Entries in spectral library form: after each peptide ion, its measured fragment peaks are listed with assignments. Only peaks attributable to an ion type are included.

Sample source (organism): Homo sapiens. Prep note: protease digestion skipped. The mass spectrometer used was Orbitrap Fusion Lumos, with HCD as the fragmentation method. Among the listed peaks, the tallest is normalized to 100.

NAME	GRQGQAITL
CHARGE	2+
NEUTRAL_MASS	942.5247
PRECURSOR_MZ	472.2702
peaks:
132.102 , 27 y1
215.139 , 25 y2-18
233.149 , 87 y2
299.655 , 10 b6(2+)
397.717 , 8 b8-18(2+)
398.209 , 7 b8-17(2+)
406.722 , 21 b8(2+)
463.264 , 9 precursor-18(2+)
527.268 , 18 b5
570.311 , 29 a6
581.277 , 9 b6-17
598.305 , 100 b6
683.394 , 85 a7
711.389 , 96 b7
784.444 , 9 a8
794.425 , 15 b8-18
812.438 , 22 b8
END
Probability: 0.98

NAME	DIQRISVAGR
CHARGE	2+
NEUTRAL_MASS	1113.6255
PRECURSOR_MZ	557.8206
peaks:
158.093 , 6 y1-17
175.119 , 14 y1
201.124 , 23 a2
215.114 , 7 y2-17
229.118 , 7 b2
286.152 , 6 y3-17
303.177 , 5 y3
402.246 , 5 y4
435.251 , 10 y8-17(2+)
443.766 , 7 y8(2+)
489.279 , 16 y5
496.251 , 5 b4-17
500.307 , 100 y9(2+)
513.278 , 6 b4
548.810 , 16 precursor-18(2+)
549.309 , 31 precursor-17(2+)
602.362 , 19 y6
713.394 , 5 b6
741.437 , 14 y7-17
812.465 , 15 b7
869.495 , 21 y8-17
883.500 , 15 b8
940.519 , 19 b9
END
Probability: 0.99

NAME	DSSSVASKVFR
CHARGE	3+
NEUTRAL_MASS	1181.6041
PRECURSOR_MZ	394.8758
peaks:
120.081 , 86 imm F
175.071 , 59 a2
175.119 , 49 y1
322.187 , 20 y2
354.214 , 29 y6(2+)
421.256 , 38 y3
490.780 , 22 y9(2+)
549.352 , 21 y4
636.383 , 58 y5
707.421 , 100 y6
806.486 , 18 y7
END
Probability: 0.99

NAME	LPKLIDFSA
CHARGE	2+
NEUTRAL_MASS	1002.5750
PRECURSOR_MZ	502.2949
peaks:
120.081 , 100 imm F
159.076 , 13 y2-18
177.087 , 100 y2
183.149 , 17 a2
226.155 , 18 int(PK)
235.107 , 34 int(FS)
339.239 , 18 b3
436.749 , 14 y8-18(2+)
445.752 , 19 y8(2+)
452.323 , 26 b4
565.407 , 17 b5
567.350 , 21 int(PKLID)
680.435 , 55 b6
714.419 , 52 int(PKLIDF)
793.448 , 14 y7
827.503 , 80 b7
890.498 , 53 y8
914.534 , 16 b8
END
Probability: 0.99